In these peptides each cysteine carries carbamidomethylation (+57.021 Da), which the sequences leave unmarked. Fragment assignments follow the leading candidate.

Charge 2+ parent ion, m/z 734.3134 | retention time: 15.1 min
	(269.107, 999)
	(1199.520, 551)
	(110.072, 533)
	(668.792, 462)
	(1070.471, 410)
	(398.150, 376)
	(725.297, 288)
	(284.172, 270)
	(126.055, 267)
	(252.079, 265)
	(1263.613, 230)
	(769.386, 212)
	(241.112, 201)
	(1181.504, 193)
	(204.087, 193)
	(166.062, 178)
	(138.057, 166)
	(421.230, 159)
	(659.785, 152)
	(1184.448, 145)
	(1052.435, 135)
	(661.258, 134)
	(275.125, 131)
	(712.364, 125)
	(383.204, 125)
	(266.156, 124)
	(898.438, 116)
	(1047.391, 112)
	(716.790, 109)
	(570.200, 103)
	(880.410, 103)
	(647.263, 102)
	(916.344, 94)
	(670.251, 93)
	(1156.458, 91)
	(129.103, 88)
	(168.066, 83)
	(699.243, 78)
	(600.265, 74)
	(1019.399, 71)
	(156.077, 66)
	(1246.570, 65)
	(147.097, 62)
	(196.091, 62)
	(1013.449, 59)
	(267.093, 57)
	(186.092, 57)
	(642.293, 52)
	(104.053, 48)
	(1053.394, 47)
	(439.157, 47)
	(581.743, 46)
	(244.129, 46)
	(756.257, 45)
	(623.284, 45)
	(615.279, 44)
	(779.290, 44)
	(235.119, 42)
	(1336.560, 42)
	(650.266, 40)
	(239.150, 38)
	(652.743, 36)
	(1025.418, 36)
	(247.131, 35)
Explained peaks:
- 104.053: imm M
- 110.072: imm H
- 129.103: y1-H2O
- 241.112: a2
- 247.131: internal HH-CO
- 269.107: b2
- 275.125: internal HH
- 284.172: y2
- 398.150: b3
- 421.230: y3
- 439.157: internal HEGD
- 570.200: b5
- 600.265: y11²⁺
- 659.785: y12-H2O²⁺
- 661.258: b12²⁺
- 668.792: y12²⁺
- 699.243: b6
- 712.364: y6
- 725.297: precursor-H2O²⁺
- 756.257: b7
- 769.386: y7
- 880.410: y8-H2O
- 898.438: y8
- 1013.449: y9
- 1019.399: a10
- 1047.391: b10
- 1070.471: y10
- 1156.458: a11
- 1181.504: y11-H2O
- 1184.448: b11
- 1199.520: y11
- 1336.560: y12
Top hit: MHEGDEGPGHHHK
Match confidence: 0.99
Calculated monoisotopic mass: 1466.6109 Da
Protein: Protein S100-A9 (S100A9, P06702)
Position in protein: 94-106
Observed mass: 1466.612 Da

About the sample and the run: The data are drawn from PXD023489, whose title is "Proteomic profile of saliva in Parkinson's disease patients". Source species: Homo sapiens. Saliva in urea buffer, reduced with TCEP, alkylated with IAA, SP3 bead cleanup, trypsin/Lys-C digestion; nanoAcquity BEH C18 nanoLC (160 min gradient) coupled to Q Exactive, data-dependent top-12, label-free. Experimental condition: material: saliva. Proteins were digested with trypsin. Measured on Q Exactive.